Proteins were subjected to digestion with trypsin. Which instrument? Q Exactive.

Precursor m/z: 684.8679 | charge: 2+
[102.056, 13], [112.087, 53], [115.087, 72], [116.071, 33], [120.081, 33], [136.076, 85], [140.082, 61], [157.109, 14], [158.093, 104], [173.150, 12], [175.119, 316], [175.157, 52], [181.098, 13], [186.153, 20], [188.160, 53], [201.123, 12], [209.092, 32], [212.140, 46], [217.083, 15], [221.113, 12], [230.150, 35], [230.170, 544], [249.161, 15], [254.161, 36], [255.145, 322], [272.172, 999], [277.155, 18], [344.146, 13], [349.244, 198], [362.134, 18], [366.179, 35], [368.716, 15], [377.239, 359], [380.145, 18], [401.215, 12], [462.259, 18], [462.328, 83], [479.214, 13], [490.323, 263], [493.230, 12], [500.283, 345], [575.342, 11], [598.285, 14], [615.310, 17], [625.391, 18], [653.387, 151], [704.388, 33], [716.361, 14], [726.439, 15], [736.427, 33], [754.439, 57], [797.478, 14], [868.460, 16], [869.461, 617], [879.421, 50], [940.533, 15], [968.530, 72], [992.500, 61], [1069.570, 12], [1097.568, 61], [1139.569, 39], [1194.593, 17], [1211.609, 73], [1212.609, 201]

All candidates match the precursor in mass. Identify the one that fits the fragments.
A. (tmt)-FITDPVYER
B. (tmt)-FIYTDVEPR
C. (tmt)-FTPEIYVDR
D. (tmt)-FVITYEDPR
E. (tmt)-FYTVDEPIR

(tmt)-FIYTDVEPR, labeled B. b and y ions with a match: 5 for A, 15 for B, 5 for C, 5 for D and 3 for E.

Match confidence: 99%
Fragment annotation: 102.056 (Imm-E) | 112.087 (Imm-R-17) | 120.081 (Imm-F) | 136.076 (Imm-Y) | 157.109 (y1-18) | 158.093 (y1-17) | 175.119 (y1) | 217.083 (TD internal) | 230.170 (tag ion) | 249.161 (IY-28 internal) | 254.161 (y2-18) | 255.145 (y2-17) | 272.172 (y2) | 277.155 (IY internal) | 344.146 (DVE internal) | 349.244 (a1) | 362.134 (YTD-18 internal) | 377.239 (b1) | 380.145 (YTD internal) | 401.215 (y3) | 462.328 (a2) | 479.214 (YTDV internal) | 490.323 (b2) | 493.230 (IYTD internal) | 500.283 (y4) | 598.285 (y5-17) | 615.310 (y5) | 625.391 (a3) | 653.387 (b3) | 716.361 (y6) | 726.439 (a4) | 736.427 (b4-18) | 754.439 (b4) | 869.461 (b5) | 879.421 (y7) | 940.533 (a6) | 968.530 (b6) | 992.500 (y8) | 1097.568 (b7)